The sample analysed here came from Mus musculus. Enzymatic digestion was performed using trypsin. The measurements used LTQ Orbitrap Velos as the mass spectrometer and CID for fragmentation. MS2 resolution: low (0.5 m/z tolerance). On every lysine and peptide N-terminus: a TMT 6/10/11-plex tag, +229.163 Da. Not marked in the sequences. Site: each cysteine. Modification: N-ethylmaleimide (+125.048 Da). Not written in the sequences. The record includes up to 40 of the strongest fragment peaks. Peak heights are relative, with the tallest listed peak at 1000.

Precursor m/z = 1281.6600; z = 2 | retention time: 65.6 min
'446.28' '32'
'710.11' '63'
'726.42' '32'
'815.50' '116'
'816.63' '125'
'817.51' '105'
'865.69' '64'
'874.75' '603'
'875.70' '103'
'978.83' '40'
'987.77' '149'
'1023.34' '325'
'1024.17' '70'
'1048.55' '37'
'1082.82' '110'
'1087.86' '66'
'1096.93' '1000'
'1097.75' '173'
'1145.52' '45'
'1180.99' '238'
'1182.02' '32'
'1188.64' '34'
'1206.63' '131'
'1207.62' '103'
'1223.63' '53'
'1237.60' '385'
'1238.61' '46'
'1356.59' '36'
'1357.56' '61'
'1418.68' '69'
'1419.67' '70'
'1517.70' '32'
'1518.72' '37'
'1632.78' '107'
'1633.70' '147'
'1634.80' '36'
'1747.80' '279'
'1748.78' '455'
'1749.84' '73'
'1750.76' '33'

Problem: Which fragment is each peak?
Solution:
b17++: 1096.93
b13++: 874.75
b20++: 1237.60
b16++: 1023.34
b13+: 1747.80
b19++: 1180.99
b15++: 987.77
b8+: 1206.63
y8+: 815.50
b12+: 1632.78
b8+ 13C: 1207.62
b10+ 13C: 1419.67
b10+: 1418.68
b6+: 1048.55
b11+ 13C: 1518.72
y13+: 1356.59
b8-H2O+: 1188.64
b11+: 1517.70
b2+: 446.28

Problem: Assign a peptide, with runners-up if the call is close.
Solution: TDKSSASAPDVDDPEAFPALA
Certainty: 0.99

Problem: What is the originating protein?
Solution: SERPINE1 mRNA-binding protein 1 (Serbp1, Q9CY58), residues 387 to 407.

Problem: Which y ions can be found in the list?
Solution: y8 and y13.

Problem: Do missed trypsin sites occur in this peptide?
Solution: Yes, 1: after K3.

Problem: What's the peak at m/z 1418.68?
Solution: The annotation at m/z 1418.68 is b10+, which stands for the first 10 residues (TDKSSASAPD), charge 1+.